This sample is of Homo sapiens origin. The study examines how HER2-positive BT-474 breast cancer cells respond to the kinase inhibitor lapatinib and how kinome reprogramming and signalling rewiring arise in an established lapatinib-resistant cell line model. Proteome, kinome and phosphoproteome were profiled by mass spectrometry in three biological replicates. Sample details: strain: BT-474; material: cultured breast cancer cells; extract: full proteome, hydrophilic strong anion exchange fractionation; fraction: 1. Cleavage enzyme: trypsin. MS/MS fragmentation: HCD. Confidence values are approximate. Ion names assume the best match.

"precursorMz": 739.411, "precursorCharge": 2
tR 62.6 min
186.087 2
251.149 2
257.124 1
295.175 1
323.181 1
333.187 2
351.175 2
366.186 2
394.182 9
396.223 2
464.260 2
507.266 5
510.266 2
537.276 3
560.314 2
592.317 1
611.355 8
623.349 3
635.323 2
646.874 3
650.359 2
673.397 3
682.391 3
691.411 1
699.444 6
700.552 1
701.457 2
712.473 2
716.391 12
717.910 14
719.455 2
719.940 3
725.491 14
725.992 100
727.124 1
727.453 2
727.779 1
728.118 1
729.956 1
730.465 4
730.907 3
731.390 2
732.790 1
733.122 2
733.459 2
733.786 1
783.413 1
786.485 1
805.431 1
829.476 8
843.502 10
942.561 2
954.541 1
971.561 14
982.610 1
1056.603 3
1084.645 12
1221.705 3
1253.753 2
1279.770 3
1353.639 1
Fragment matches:
| m/z | ion |
|---|---|
| 333.19 | y3 +ASR |
| 560.31 | y5 +QV |
| 673.40 | y6 +I |
| 786.49 | y7 +L |
| 843.50 | y8 +G |
| 971.56 | y9 +Q |
| 1084.65 | y10 +L |
| 1221.71 | y11 +H |
| 611.36 | y11++ |
| 646.87 | y12++ +A |
| 682.39 | y13++ +A |
| 186.09 | b2 +(+43.01)-AA |
| 257.12 | b3 +A |
| 394.18 | b4 +H |
| 507.27 | b5 +L |
| 635.32 | b6 +Q |
| 805.43 | b8 +GL |
| 954.54 | y9-NH3 |
| 366.19 | a4 |
| 730.91 | p-NH3++ |
ID: (+43.01)-AAAHLQGLIQVASR
Estimated confidence: 0.99
Competing matches: none
Formula: C63H108N22O19; Explained intensity: 29%; From protein: Acyl-CoA-binding domain-containing protein 6 (ACBD6, Q9BR61); Protein positions: 49-62; Residues whose order the peaks leave open: Q10-V11, A12-R14